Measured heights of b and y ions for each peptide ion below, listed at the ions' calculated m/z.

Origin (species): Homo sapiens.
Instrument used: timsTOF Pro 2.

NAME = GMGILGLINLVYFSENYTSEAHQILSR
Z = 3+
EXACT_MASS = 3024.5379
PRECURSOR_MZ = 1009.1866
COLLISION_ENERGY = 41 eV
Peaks
359.175 ... 79% = b4
472.259 ... 66% = b5
529.280 ... 65% = b6
616.378 ... 46% = y5
642.364 ... 91% = b7
755.448 ... 67% = b8
972.958 ... 45% = y16(2+)
1079.034 ... 100% = y18(2+)
1136.056 ... 10% = y19(2+)
1141.596 ... 60% = y10
1277.651 ... 65% = y22(2+)
END

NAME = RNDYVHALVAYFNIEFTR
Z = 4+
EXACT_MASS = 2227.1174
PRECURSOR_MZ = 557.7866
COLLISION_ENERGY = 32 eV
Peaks
276.167 ... 16% = y2
333.184 ... 19% = y5(2+)
386.178 ... 19% = b3
393.188 ... 24% = b6(2+)
423.235 ... 64% = y3
428.707 ... 44% = b7(2+)
485.249 ... 57% = b8(2+)
534.783 ... 46% = b9(2+)
549.242 ... 17% = b4
552.278 ... 100% = y4
570.301 ... 48% = b10(2+)
648.310 ... 34% = b5
651.833 ... 45% = b11(2+)
665.362 ... 37% = y5
725.367 ... 7% = b12(2+)
779.405 ... 19% = y6
782.389 ... 7% = b13(2+)
785.369 ... 17% = b6
838.931 ... 14% = b14(2+)
856.406 ... 22% = b7
926.473 ... 10% = y7
969.490 ... 14% = b8
1068.558 ... 7% = b9
1089.536 ... 7% = y8
1139.596 ... 3% = b10
1302.659 ... 9% = b11
END

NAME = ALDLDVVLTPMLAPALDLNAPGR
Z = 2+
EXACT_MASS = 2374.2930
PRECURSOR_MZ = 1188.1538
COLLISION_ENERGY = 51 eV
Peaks
413.239 ... 45% = b4
627.357 ... 43% = y6
726.403 ... 9% = b7
742.384 ... 67% = y7
839.487 ... 100% = b8
940.535 ... 64% = b9
1023.558 ... 48% = y10
1435.773 ... 75% = y14
END

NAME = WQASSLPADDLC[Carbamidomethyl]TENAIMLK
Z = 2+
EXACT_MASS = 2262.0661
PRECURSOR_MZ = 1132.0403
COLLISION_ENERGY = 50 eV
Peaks
315.145 ... 43% = b2
386.182 ... 48% = b3
391.237 ... 100% = y3
473.214 ... 54% = b4
560.246 ... 53% = b5
673.330 ... 46% = b6
689.401 ... 46% = y6
1079.522 ... 48% = y9
1344.589 ... 32% = b12
1590.750 ... 8% = y14
END

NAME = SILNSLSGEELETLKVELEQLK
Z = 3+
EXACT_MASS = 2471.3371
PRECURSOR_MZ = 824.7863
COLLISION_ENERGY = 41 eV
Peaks
201.123 ... 57% = b2
314.207 ... 86% = b3
388.255 ... 27% = y3
428.250 ... 42% = b4
515.282 ... 51% = b5
517.298 ... 59% = y4
600.864 ... 35% = y10(2+)
628.366 ... 52% = b6
630.382 ... 33% = y5
665.385 ... 43% = y11(2+)
715.398 ... 20% = b7
721.927 ... 41% = y12(2+)
759.425 ... 100% = y6
786.448 ... 37% = y13(2+)
850.969 ... 30% = y14(2+)
857.467 ... 56% = b16(2+)
858.493 ... 64% = y7
879.480 ... 31% = y15(2+)
901.463 ... 70% = b9
922.996 ... 93% = y16(2+)
979.538 ... 92% = y17(2+)
986.588 ... 54% = y8
1023.054 ... 43% = y18(2+)
1030.505 ... 32% = b10
1043.052 ... 46% = b19(2+)
1080.076 ... 85% = y19(2+)
1099.672 ... 34% = y9
1136.618 ... 77% = y20(2+)
1163.623 ... 27% = b21(2+)
1200.720 ... 6% = y10
1329.762 ... 25% = y11
1442.846 ... 20% = y12
1571.889 ... 29% = y13
END

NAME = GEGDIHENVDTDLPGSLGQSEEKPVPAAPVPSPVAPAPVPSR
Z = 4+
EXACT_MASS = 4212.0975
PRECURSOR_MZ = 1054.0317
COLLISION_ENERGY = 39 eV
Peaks
359.204 ... 32% = y3
362.211 ... 47% = y7(2+)
397.730 ... 41% = y8(2+)
472.204 ... 15% = b5
495.790 ... 30% = y10(2+)
555.325 ... 28% = y5
587.833 ... 100% = y12(2+)
609.263 ... 18% = b6
626.362 ... 17% = y6
637.367 ... 22% = y13(2+)
641.763 ... 33% = b12(2+)
685.893 ... 88% = y14(2+)
698.305 ... 42% = b13(2+)
721.412 ... 18% = y15(2+)
723.415 ... 77% = y7
738.305 ... 28% = b7
775.342 ... 20% = b15(2+)
794.452 ... 36% = y8
805.457 ... 42% = y17(2+)
818.858 ... 32% = b16(2+)
875.400 ... 22% = b17(2+)
893.520 ... 14% = y9
903.911 ... 30% = b18(2+)
951.417 ... 7% = b9
967.565 ... 22% = y20(2+)
967.940 ... 37% = b19(2+)
990.573 ... 21% = y10
1011.456 ... 7% = b20(2+)
1075.977 ... 14% = b21(2+)
1077.605 ... 9% = y11
1140.123 ... 14% = y23(2+)
1140.499 ... 15% = b22(2+)
1174.658 ... 27% = y12
1232.663 ... 19% = y25(2+)
1273.726 ... 13% = y13
1282.518 ... 6% = b12
1289.205 ... 30% = y26(2+)
1302.607 ... 23% = b25(2+)
1370.779 ... 12% = y14
1395.602 ... 13% = b13
1422.170 ... 25% = b28(2+)
1470.697 ... 19% = b29(2+)
1520.231 ... 19% = b30(2+)
1523.814 ... 3% = y31(2+)
1609.906 ... 14% = y17
END

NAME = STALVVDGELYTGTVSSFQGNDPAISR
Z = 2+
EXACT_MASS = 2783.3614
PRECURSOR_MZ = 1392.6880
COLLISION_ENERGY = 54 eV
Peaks
472.277 ... 64% = b5
543.325 ... 100% = y5
658.352 ... 78% = y6
743.393 ... 68% = b8
829.416 ... 68% = y8
872.436 ... 29% = b9
1148.583 ... 54% = b11
1478.723 ... 56% = y14
END

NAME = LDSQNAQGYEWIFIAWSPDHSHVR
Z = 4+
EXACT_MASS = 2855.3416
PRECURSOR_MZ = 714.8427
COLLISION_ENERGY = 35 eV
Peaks
274.187 ... 39% = y2
316.150 ... 43% = b3
318.172 ... 41% = y5(2+)
375.686 ... 71% = y6(2+)
424.212 ... 56% = y7(2+)
467.728 ... 67% = y8(2+)
498.278 ... 42% = y4
558.252 ... 39% = b5
560.768 ... 45% = y9(2+)
596.286 ... 65% = y10(2+)
629.289 ... 53% = b6
635.337 ... 43% = y5
652.828 ... 85% = y11(2+)
726.363 ... 49% = y12(2+)
750.364 ... 23% = y6
757.348 ... 32% = b7
782.905 ... 100% = y13(2+)
814.369 ... 47% = b8
847.417 ... 95% = y7
875.944 ... 39% = y14(2+)
934.449 ... 29% = y8
940.466 ... 38% = y15(2+)
977.432 ... 31% = b9
1050.508 ... 22% = y17(2+)
1106.475 ... 26% = b10
1120.528 ... 18% = y9
1150.056 ... 48% = y19(2+)
1191.565 ... 27% = y10
1292.554 ... 24% = b11
END

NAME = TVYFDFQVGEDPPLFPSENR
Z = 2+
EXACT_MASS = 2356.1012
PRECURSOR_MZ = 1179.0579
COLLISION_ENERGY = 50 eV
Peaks
418.204 ... 34% = y3
505.237 ... 41% = y4
511.255 ... 64% = b4
602.289 ... 100% = y5
626.282 ... 43% = b5
749.358 ... 89% = y6
773.350 ... 61% = b6
901.409 ... 39% = b7
959.495 ... 44% = y8
1000.477 ... 64% = b8
1056.547 ... 59% = y9
1057.499 ... 27% = b9
1171.574 ... 51% = y10
1186.542 ... 15% = b10
1300.617 ... 10% = y11
1301.568 ... 55% = b11
1357.638 ... 15% = y12
1456.707 ... 11% = y13
1584.765 ... 20% = y14
END

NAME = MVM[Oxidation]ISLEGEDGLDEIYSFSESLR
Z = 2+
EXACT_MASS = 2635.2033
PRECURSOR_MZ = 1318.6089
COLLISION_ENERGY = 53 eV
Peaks
378.152 ... 100% = b3
491.236 ... 45% = b4
578.268 ... 78% = b5
591.310 ... 68% = y5
691.352 ... 92% = b6
738.378 ... 33% = y6
820.394 ... 8% = b7
825.410 ... 60% = y7
988.473 ... 16% = y8
1006.458 ... 15% = b9
1291.591 ... 8% = b12
1648.745 ... 8% = b15
END